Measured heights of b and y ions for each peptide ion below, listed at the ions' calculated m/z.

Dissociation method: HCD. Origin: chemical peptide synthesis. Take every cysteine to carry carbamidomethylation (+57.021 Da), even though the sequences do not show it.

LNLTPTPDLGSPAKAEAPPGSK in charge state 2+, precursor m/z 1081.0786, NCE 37
228.13 (94)(b2+) 291.17 (4)(y3+) 341.22 (20)(b3+)
388.22 (31)(y4+) 442.27 (6)(b4+) 485.27 (100)(y5+)
556.31 (21)(y6+) 685.35 (5)(y7+) 756.39 (10)(y8+)
761.40 (15)(y16++) 884.48 (6)(y9+) 1052.57 (17)(y11+)
1139.61 (4)(y12+) 1196.63 (7)(y13+) 1521.79 (7)(y16+)
1719.89 (9)(y18+)

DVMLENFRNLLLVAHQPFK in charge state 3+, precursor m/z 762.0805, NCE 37
147.11 (100)(y1+) 215.10 (98)(b2+) 294.18 (14)(y2+)
346.14 (40)(b3+) 391.23 (85)(y3+) 519.29 (9)(y4+)
656.35 (13)(y5+) 727.39 (35)(y6+) 826.46 (28)(y7+)
913.51 (29)(y15++) 939.54 (36)(y8+) 970.05 (28)(y16++)
1035.57 (28)(y17++) 1119.53 (14)(b9+) 1232.61 (24)(b10+)
1345.69 (22)(b11+)

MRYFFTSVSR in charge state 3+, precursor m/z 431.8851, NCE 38
175.12 (100)(y1+) 262.15 (50)(y2+) 288.15 (47)(b2+)
361.22 (32)(y3+) 448.25 (98)(y4+) 451.21 (35)(b3+)
549.30 (62)(y5+) 598.28 (63)(b4+) 696.37 (5)(y6+)
745.35 (17)(b5+)

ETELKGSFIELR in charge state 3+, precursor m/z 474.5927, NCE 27
144.61 (1)(y2++) 175.12 (7)(y1+) 209.13 (1)(y3++)
231.10 (3)(b2+) 265.67 (11)(y4++) 288.20 (34)(y2+)
339.20 (3)(y5++) 360.14 (1)(b3+) 382.72 (1)(y6++)
411.23 (1)(y7++) 417.25 (100)(y3+) 475.28 (21)(y8++)
530.33 (47)(y4+) 531.82 (12)(y9++) 596.34 (11)(y10++)
601.32 (1)(b5+) 646.86 (6)(y11++) 658.34 (1)(b6+)
677.40 (8)(y5+) 745.37 (1)(b7+) 764.43 (2)(y6+)
821.45 (11)(y7+) 892.44 (2)(b8+) 949.55 (1)(y8+)
1062.63 (1)(y9+)

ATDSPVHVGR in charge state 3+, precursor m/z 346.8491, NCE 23
173.09 (23)(b2+) 175.12 (2)(y1+) 232.14 (7)(y2+)
234.64 (11)(y4++) 284.17 (3)(y5++) 331.21 (13)(y3+)
332.70 (76)(y6++) 376.21 (67)(y7++) 433.73 (100)(y8++)
468.27 (31)(y4+) 484.25 (55)(y9++) 567.34 (9)(y5+)
664.39 (21)(y6+) 751.42 (6)(y7+) 866.45 (1)(y8+)

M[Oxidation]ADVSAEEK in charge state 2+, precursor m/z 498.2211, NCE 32
147.11 (25)(y1+) 219.08 (55)(b2+) 276.16 (40)(y2+)
282.14 (5)(y5++) 334.11 (30)(b3+) 405.20 (19)(y3+)
433.18 (6)(b4+) 476.24 (33)(y4+) 563.27 (90)(y5+)
662.34 (52)(y6+) 777.36 (100)(y7+) 848.40 (42)(y8+)

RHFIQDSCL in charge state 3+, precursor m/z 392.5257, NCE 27
132.10 (37)(y1+) 221.12 (5)(b3++) 277.66 (10)(b4++)
292.13 (5)(y2+) 294.17 (19)(b2+) 341.69 (48)(b5++)
399.21 (100)(b6++) 441.24 (38)(b3+) 442.72 (30)(b7++)
554.32 (65)(b4+) 682.38 (26)(b5+) 797.41 (26)(b6+)
884.44 (16)(b7+)

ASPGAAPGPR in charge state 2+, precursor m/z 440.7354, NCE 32
159.08 (9)(b2+) 175.12 (7)(y1+) 272.17 (2)(y2+)
329.19 (2)(y3+) 361.70 (100)(y8++) 426.25 (56)(y4+)
497.28 (20)(y5+) 568.32 (25)(y6+) 625.34 (68)(y7+)
722.39 (24)(y8+)

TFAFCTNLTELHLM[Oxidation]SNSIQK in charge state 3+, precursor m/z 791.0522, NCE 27
147.11 (5)(y1+) 249.12 (91)(b2+) 275.17 (9)(y2+)
320.16 (65)(b3+) 467.23 (8)(b4+) 475.29 (3)(y4+)
537.27 (3)(y9++) 593.82 (8)(y10++) 658.34 (7)(y11++)
676.36 (6)(y6+) 708.86 (19)(y12++) 765.40 (15)(y13++)
822.42 (32)(y14++) 823.40 (13)(y7+) 848.40 (3)(b14++)
872.95 (62)(y15++) 936.48 (11)(y8+) 952.96 (88)(y16++)
1026.50 (76)(y17++) 1062.02 (100)(y18++) 1073.54 (13)(y9+)
1135.55 (2)(y19++) 1186.62 (6)(y10+) 1315.67 (6)(y11+)
1416.72 (6)(y12+)

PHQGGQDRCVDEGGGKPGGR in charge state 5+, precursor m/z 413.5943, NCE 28
175.12 (2)(y1+) 182.09 (1)(b3++) 193.61 (10)(y4++)
210.12 (4)(y7+++) 210.60 (5)(b4++) 229.13 (4)(y8+++)
232.14 (1)(y2+) 235.12 (27)(b2+) 239.11 (4)(b5++)
257.66 (3)(y5++) 286.17 (4)(y6++) 289.16 (6)(y3+)
292.81 (1)(b8+++) 303.14 (4)(b6++) 314.68 (21)(y7++)
343.19 (64)(y8++) 346.15 (6)(b9+++) 360.66 (1)(b7++)
363.18 (5)(b3+) 386.21 (100)(y4+) 407.71 (22)(y9++)
417.52 (4)(b11+++) 420.20 (2)(b4+) 438.71 (4)(b8++)
448.89 (3)(y13+++) 465.23 (14)(y10++) 477.22 (6)(b5+)
487.23 (8)(y14+++) 514.31 (1)(y5+) 518.72 (25)(b9++)
529.91 (3)(y15+++) 567.93 (1)(y17+++) 568.26 (9)(b10++)
571.33 (2)(y6+) 605.28 (1)(b6+) 625.77 (23)(b11++)
628.35 (1)(y7+) 685.37 (3)(y8+) 690.29 (1)(b12++)
720.31 (1)(b7+) 747.31 (1)(b14++)

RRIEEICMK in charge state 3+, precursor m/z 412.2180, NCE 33
147.11 (41)(y1+) 157.11 (5)(b2++) 278.17 (14)(b4++)
342.69 (100)(b5++) 399.24 (40)(b6++) 438.18 (8)(y3+)
479.25 (59)(b7++) 544.77 (5)(b8++) 551.27 (4)(y4+)
555.34 (3)(b4+) 684.38 (6)(b5+) 797.46 (2)(b6+)

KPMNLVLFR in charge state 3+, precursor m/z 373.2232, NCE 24
175.12 (13)(y1+) 218.14 (2)(y3++) 226.15 (5)(b2+)
322.19 (14)(y2+) 435.27 (100)(y3+) 471.24 (20)(b4+)
534.34 (12)(y4+) 584.32 (62)(b5+) 683.39 (2)(b6+)

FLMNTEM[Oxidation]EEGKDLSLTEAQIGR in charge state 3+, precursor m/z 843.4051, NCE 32
175.12 (44)(y1+) 232.14 (28)(y2+) 261.16 (100)(b2+)
345.22 (19)(y3+) 473.28 (20)(y4+) 544.32 (53)(y5+)
673.36 (43)(y6+) 774.41 (94)(y7+) 887.49 (55)(y8+)
961.46 (37)(y17++) 974.53 (75)(y9+) 1011.99 (12)(y18++)
1069.01 (30)(y19++) 1087.61 (28)(y10+) 1134.53 (47)(y20++)
1202.64 (39)(y11+) 1387.75 (29)(y13+)

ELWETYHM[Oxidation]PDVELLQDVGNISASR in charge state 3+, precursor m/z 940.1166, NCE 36
175.12 (23)(y1+) 243.13 (17)(b2+) 262.15 (7)(y2+)
333.19 (13)(y3+) 420.22 (32)(y4+) 429.21 (6)(b3+)
533.30 (15)(y5+) 558.26 (4)(b4+) 647.35 (19)(y6+)
659.77 (4)(b10++) 704.37 (100)(y7+) 709.31 (7)(b11++)
803.44 (73)(y8+) 918.46 (87)(y9+) 959.43 (13)(b7+)
1046.52 (72)(y10+) 1106.46 (21)(b8+) 1159.61 (31)(y11+)
1272.69 (6)(y12+) 1318.54 (5)(b10+) 1546.65 (7)(b12+)